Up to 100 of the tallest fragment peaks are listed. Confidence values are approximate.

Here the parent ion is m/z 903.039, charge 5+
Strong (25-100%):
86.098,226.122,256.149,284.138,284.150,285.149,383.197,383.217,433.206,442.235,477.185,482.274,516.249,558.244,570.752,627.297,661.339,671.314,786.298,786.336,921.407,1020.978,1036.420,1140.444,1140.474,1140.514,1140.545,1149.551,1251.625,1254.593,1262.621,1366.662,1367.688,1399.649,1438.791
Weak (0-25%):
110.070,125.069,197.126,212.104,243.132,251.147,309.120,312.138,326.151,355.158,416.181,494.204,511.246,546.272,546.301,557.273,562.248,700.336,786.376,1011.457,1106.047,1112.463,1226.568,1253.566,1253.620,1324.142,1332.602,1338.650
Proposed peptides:
1) DNDGRLDPQELLPWVVPNNQGIAQEEALHLIDEMDLNGDK - 0.90
Modified residues: none; Calculated monoisotopic mass: 4510.1711 Da; Bond coverage: 12 of 39; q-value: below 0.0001; Source protein: Reticulocalbin-2 (RCN2, Q14257); Residues: 242-281; Species: Homo sapiens; Residues whose order the peaks leave open: D1-L6, P8-Q9, P13-Q20, G21-I22, A23-L28, H29-I31, E33-L36, N37-K40
Peaks accounted for: 86.098 is imm(L/I); 110.070 is imm(H); 416.181 is y4-NH3+; 433.206 is y4+; 482.274 is internal RLDP; 570.752 is b10++; 627.297 is b11++; 671.314 is b6+; 700.336 is y12++; 786.336 is b7+; 921.407 is y8+; 1011.457 is b9+; 1020.978 is y18++; 1036.420 is y9+; 1106.047 is y20++; 1140.474 is b10+; 1253.566 is b11+; 1262.621 is b23-H2O++; 1324.142 is y24-NH3++; 1366.662 is b12+; 1399.649 is y12+

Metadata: The biological material was derived from Homo sapiens. The sample: material: induced pluripotent stem cells; strain: 32R1-P32. Protein cleavage by trypsin. These spectra were measured on TripleTOF 5600.